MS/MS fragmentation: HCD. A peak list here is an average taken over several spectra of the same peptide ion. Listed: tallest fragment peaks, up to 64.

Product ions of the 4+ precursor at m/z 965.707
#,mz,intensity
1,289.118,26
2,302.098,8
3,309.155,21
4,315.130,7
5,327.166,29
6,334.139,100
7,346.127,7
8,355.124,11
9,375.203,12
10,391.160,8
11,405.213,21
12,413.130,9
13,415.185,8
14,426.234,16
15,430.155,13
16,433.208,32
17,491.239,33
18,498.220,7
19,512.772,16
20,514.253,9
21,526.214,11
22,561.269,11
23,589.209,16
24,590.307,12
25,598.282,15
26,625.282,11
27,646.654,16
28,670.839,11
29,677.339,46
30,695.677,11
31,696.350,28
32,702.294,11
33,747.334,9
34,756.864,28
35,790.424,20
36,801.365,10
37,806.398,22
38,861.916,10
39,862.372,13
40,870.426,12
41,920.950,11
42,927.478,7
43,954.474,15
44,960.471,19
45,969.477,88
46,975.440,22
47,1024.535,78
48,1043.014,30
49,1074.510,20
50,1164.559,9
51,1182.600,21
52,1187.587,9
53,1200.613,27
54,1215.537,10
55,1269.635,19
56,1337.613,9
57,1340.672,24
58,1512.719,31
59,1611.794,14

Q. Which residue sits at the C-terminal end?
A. R, that is, arginine.

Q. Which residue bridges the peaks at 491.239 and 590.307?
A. The peaks are 99.068 apart, matching valine (V) with residue mass 99.068.

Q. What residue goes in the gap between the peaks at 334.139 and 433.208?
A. The distance between the peaks is 99.069, which fits the residue mass of valine (V), 99.068.

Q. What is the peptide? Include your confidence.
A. DAFVQGEDIVLSEENEFPTQVGDASGTPHLSVGC[Carbamidomethyl]VR
Assignment confidence: 0.99

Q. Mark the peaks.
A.
y4+: 491.24
y5+: 590.31
y6+: 677.34
y7+: 790.42
y8+: 927.48
y9+: 1024.54
y9++: 512.77
y11+: 1182.60
y12+: 1269.64
y13+: 1340.67
y13++: 670.84
y15+: 1512.72
y15++: 756.86
y16+: 1611.79
y16++: 806.40
y17++: 870.43
y18++: 920.95
y19++: 969.48
y19+++: 646.65
y20++: 1043.01
y20+++: 695.68
y22++: 1164.56
b3+: 334.14
b4+: 433.21
b5+: 561.27
b7+: 747.33
b9+: 975.44
b10+: 1074.51
b11+: 1187.59
y17-NH3++: 861.92
y19-H2O++: 960.47
a4+: 405.21
GED internal: 302.10
PTQ-H2O internal: 309.16
QGE internal: 315.13
PTQ internal: 327.17
SEE internal: 346.13
FVQ internal: 375.20
NEF internal: 391.16
GEDI internal: 415.19
PTQV internal: 426.23
QGED internal: 430.16
PTQVGD internal: 598.28

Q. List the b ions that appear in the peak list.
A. b3, b4, b5, b7, b9, b10 and b11.

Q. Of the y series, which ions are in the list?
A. y4, y5, y6, y7, y8, y9, y11, y12, y13, y15, y16, y17, y18, y19, y20 and y22.